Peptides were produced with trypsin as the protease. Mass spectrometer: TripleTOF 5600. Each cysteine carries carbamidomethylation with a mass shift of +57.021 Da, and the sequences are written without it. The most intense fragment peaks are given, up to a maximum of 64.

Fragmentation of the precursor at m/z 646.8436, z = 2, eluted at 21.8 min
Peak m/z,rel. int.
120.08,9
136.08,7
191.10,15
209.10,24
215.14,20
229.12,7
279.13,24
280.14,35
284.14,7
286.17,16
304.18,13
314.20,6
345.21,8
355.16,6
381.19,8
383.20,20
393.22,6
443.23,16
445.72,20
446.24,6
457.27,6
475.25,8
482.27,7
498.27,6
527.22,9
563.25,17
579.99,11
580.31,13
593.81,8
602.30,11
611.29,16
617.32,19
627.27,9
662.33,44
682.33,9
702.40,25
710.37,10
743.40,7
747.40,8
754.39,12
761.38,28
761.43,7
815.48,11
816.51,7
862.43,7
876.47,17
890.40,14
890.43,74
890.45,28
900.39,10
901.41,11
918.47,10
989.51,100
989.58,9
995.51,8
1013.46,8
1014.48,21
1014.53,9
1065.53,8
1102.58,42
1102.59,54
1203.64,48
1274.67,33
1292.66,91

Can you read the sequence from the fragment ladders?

Precursor at m/z 646.8436 and 2+, hence neutral mass 1291.673 Da.

b ions, from the N-terminus, starting at a proton (1.007):
b2 209.10: +208.09 = a gap that could be A + H
b3 280.14: +71.04 = A
b? 563.25: +283.11 = an unassigned stretch
b? 662.33: +99.08 = V
b? 761.38: +99.05 = V
b? 890.43: +129.05 = E
b? 989.51: +99.08 = V
b? 1102.59: +113.08 = L/I
b? 1203.64: +101.05 = T
Whole peptide (MH+, less water) minus the last b ion: 71.03 = A

So far the sequence reads <gap 208.09>A<gap 283.11>VVEVLTA, with masses in place of the unread parts. L = Leu or Ile.

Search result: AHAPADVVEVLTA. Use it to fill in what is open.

AH weighs 208.096, for the gap of 208.09.
PAD weighs 283.117, for the gap of 283.11.
Whole peptide: calculated 1291.677 Da, measured 1291.673.

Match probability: 0.99
Peaks accounted for: 989.51 b10; 1292.66 precursor; 890.43 b9; 1102.59 b11; 1203.64 b12; 662.33 b7; 280.14 b3; 761.38 b8; 209.10 b2; 215.14 internal LT; 445.72 b9++; 563.25 b6; 286.17 y3-H2O; 191.10 y2; 304.18 y3; 602.30 b12++; 381.19 b8++; 995.51 y10-H2O; 229.12 internal VE; 862.43 a9; 743.40 b8-H2O; 355.16 internal APAD